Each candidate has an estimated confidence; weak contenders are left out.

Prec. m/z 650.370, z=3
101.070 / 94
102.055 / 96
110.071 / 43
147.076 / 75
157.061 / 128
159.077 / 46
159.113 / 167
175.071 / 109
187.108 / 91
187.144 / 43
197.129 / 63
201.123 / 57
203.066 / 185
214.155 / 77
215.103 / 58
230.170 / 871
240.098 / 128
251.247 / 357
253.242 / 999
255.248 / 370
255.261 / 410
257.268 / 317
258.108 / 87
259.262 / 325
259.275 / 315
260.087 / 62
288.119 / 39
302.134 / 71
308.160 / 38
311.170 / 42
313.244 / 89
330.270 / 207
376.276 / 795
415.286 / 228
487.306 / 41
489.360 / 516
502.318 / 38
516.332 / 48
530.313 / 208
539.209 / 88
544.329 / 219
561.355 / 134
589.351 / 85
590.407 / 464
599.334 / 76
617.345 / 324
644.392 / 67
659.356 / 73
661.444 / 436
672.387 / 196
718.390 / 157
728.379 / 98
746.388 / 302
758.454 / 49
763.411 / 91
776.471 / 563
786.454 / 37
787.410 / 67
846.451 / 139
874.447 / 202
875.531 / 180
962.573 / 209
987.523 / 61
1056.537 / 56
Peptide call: SDGK[+229.1629]EQLSVDATLK[+229.1629], secure, 99%
Chemical formula: C78[13C]8H147N19[15N]2O29
Intensity explained: 56%
Cleavages seen: 12 of 13
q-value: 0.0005
Order not shown by the fragments: S1-D2
Fragment ions:
230.170  intact tag
376.276  y1
776.471  y5
489.360  y2
590.407  y3
661.444  y4
617.345  b4
746.388  b5
544.329  internal-GK[+229.1629]E
962.573  y7
530.313  internal-DGK[+229.1629]
874.447  b6
672.387  internal-GK[+229.1629]EQ
203.066  b2
875.531  y6
718.390  a5
846.451  a6
175.071  a2
728.379  b5-H2O
102.055  imm. E
101.070  imm. Q
589.351  a4
599.334  b4-H2O
659.356  internal-DGK[+229.1629]E
302.134  internal-SVD
787.410  b13^2+
260.087  b3
987.523  b7
758.454  y5-H2O
288.119  internal-DAT

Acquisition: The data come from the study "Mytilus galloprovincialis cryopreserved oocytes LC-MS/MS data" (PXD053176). The biological material was derived from Mytilus galloprovincialis. Sample conditions: material: oocytes; multiplexed conditions: seawater control, DMSO 1.5 M, ethylene glycol 1.5 M, each cryoprotectant with flash freezing or monitored slow freezing; fraction: 3. The peptides come from proteins digested with trypsin. Source instrument: LTQ Orbitrap Elite.